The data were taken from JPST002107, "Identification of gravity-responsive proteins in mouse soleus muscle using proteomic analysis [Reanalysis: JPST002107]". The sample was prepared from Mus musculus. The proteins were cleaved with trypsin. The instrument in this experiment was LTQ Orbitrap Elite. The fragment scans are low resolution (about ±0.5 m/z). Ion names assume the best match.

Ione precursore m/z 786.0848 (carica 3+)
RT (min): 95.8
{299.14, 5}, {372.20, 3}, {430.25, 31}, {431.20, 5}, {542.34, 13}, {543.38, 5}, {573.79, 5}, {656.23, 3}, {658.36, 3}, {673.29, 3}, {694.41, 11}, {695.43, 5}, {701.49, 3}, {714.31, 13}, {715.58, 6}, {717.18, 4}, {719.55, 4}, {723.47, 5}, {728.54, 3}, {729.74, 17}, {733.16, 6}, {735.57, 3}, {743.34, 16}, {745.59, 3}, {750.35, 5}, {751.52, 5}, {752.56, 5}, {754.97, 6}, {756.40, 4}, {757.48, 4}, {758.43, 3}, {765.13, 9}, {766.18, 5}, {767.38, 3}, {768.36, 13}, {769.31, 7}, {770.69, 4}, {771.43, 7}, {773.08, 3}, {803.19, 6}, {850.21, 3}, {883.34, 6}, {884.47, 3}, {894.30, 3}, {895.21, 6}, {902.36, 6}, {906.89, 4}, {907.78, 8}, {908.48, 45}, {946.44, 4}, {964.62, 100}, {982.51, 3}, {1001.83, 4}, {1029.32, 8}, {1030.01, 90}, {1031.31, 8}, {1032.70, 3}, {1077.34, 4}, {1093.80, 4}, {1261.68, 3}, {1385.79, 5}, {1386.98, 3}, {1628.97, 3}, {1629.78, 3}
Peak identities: {"y4": 430.25, "y6": 658.36, "y7": 757.48, "y9": 1032.70, "y12": 1261.68, "y17 2+": 908.48, "y20 2+": 1030.01, "y21 2+": 1093.80, "y21 3+": 729.74, "b2": 299.14, "b5": 542.34, "b7": 768.36, "b8": 883.34, "b9": 982.51, "b7-H2O": 750.35, "y4 M+1": 431.20, "b5 M+1": 543.38, "b7 M+1": 769.31, "b8 M+1": 884.47}
Top hit: (cam)-LKGADPEDVITGAFKVLDPEGK
Confidence: leaning
Competing matches: LK(cam)GADPEDVITGAFKVLDPEGK [doubtful]
Too few site-determining ions to place the modification firmly.
Precursor neutral mass: 2355.233 Da